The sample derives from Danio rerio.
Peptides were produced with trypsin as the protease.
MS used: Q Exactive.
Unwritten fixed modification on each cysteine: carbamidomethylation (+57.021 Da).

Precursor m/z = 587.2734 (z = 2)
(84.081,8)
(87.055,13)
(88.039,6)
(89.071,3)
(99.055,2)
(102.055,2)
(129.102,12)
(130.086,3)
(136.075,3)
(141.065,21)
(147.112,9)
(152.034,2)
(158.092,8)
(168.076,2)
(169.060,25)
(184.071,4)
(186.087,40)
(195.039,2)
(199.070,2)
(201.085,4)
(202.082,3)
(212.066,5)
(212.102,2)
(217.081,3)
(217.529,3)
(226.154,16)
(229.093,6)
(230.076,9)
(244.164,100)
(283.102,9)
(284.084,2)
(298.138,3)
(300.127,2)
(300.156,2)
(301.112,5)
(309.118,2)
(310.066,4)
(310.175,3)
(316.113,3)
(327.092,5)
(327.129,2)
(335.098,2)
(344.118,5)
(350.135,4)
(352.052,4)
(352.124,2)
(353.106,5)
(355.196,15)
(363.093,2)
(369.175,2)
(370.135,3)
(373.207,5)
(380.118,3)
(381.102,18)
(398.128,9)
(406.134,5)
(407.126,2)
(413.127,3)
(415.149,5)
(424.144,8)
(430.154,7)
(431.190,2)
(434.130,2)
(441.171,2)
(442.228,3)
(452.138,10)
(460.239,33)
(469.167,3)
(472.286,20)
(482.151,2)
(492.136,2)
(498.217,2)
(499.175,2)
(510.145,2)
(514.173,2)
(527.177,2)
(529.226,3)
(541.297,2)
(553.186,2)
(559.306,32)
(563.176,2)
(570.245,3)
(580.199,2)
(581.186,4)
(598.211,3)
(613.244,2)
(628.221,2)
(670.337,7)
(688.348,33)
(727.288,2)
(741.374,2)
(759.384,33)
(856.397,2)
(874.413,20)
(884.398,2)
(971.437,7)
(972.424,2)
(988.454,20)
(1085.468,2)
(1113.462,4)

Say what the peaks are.
147.112 = y1, 244.164 = y2, 373.207 = y3, 460.239 = y4, 559.306 = y5, 688.348 = y6, 759.384 = y7, 874.413 = y8, 988.454 = y9, 186.087 = b2, 300.127 = b3, 129.102 = y1-18, 130.086 = y1-17, 226.154 = y2-18, 355.196 = y3-18, 442.228 = y4-18, 541.297 = y5-18, 670.337 = y6-18, 741.374 = y7-18, 856.397 = y8-18, 1085.468 = y10-17, 168.076 = b2-18, 169.060 = b2-17, 283.102 = b3-17, 398.128 = b4-17, 469.167 = b5-17, 598.211 = b6-17, 158.092 = a2, 199.070 = SE-18 internal, 201.085 = AE internal, 202.082 = ND-28 internal, 217.081 = SE internal, 229.093 = NN internal, 230.076 = ND internal, 300.156 = AEV internal, 301.112 = NDA internal, 316.113 = DAE internal, 344.118 = NND internal, 430.154 = NDAE internal, 84.081 = immonium K-17, 87.055 = immonium N, 88.039 = immonium D, 102.055 = immonium E

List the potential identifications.
ANNDAEVSEPK
Match confidence: firm
Alternatives: n/a

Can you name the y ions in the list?
y1, y2, y3, y4, y5, y6, y7, y8 and y9.